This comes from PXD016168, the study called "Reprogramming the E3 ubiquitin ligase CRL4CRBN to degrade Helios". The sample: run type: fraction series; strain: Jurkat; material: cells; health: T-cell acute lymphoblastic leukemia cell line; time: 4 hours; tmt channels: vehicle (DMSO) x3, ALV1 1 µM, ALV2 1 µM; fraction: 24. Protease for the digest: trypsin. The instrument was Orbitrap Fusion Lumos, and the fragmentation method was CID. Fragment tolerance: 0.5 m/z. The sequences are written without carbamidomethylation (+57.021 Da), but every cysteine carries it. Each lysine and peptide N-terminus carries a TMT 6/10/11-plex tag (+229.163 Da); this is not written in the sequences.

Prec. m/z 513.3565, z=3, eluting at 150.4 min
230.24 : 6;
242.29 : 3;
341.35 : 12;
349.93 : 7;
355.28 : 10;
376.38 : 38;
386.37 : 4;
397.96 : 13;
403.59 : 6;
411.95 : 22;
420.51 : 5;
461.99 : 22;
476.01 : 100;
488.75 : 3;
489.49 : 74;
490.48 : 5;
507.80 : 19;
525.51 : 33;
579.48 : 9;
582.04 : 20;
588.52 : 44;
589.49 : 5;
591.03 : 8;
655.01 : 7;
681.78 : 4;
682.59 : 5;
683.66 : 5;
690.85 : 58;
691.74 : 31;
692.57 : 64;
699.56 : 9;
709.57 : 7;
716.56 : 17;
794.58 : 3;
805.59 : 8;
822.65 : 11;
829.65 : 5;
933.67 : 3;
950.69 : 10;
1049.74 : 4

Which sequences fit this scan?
{"RPLLLQVLK": "99%"}

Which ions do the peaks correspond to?
y(1) 376.38, y(2) 489.49, y(3) 588.52, y(4) 716.56, y(5) 829.65, b(1) 386.37, b(2)++ 242.29, b(4) 709.57, b(4)++ 355.28, b(5) 822.65, b(5)++ 411.95, b(6) 950.69, b(6)++ 476.01, b(7) 1049.74, b(7)++ 525.51, b(8)++ 582.04, y(4)-NH3 699.56, y(4)-H2O++ 349.93, b(3)-NH3 579.48, b(5)-NH3 805.59, b(6)-NH3 933.67, precursor-H2O+++ 507.80, y(2) iso1 490.48, y(3) iso1 589.49

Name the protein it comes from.
Telomere length regulation protein TEL2 homolog (TELO2, Q9Y4R8), residues 329 to 337.

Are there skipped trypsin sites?
No.

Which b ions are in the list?
b1, b2, b4, b5, b6, b7 and b8.